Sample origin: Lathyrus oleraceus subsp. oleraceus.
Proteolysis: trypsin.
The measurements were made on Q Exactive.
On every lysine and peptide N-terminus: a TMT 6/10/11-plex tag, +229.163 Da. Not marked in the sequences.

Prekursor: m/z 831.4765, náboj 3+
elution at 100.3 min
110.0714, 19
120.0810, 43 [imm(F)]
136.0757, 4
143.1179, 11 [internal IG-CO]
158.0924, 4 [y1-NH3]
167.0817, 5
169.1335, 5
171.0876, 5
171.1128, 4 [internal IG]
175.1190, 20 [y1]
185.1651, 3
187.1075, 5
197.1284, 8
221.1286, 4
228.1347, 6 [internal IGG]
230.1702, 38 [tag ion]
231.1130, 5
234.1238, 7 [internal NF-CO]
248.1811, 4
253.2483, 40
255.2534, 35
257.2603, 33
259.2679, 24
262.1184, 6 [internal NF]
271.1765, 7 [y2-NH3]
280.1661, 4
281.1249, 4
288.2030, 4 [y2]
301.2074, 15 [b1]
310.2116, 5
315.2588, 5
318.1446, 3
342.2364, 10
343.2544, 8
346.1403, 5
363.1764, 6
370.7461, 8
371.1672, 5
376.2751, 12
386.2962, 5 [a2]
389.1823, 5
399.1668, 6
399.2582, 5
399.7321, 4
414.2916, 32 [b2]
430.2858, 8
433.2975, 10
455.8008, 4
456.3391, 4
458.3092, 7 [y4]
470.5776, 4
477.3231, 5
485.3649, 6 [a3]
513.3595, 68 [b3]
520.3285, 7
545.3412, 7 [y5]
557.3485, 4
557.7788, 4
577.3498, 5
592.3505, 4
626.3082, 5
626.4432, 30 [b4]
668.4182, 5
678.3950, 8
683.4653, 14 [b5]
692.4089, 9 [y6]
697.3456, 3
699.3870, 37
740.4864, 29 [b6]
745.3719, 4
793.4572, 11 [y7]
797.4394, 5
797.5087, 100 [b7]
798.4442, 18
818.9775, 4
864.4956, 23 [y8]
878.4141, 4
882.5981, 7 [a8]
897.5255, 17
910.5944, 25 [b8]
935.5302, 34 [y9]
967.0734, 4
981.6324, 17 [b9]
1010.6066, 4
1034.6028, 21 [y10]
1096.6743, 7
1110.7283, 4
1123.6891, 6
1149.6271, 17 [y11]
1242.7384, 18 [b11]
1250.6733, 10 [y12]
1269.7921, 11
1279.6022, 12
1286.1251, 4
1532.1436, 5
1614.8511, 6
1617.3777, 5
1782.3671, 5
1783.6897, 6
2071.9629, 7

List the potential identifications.
ALVIGGGIANFTDVAATFSGIIR
Reliability: confident

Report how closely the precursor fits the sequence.
The expected m/z is 831.4740, making the error +3.0 ppm.